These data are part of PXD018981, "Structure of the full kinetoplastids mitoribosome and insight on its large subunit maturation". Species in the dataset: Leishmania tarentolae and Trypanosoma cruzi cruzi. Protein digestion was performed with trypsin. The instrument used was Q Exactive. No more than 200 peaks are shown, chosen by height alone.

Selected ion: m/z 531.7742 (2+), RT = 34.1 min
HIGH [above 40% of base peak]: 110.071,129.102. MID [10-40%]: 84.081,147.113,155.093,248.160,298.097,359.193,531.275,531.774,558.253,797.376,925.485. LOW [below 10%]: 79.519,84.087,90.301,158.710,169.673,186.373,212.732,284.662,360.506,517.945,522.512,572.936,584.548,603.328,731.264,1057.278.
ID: HC[Carbamidomethyl]LFKETK (prob. 0.99)
PTMs: carbamidomethylation on C2
Elemental formula: C47H75N13O13S
Calculated mass: 1061.5328 Da
Matched intensity: 67%
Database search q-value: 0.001
Observed mass: 1061.534 Da
Assignments: 147.113 -> y1; 248.160 -> y2; 925.485 -> y7; 298.097 -> b2; 558.253 -> b4; 129.102 -> y1-18; 359.193 -> y3-18; 797.376 -> b6-18; 531.774 -> precursor^2; 84.081 -> immonium K-17; 110.071 -> immonium H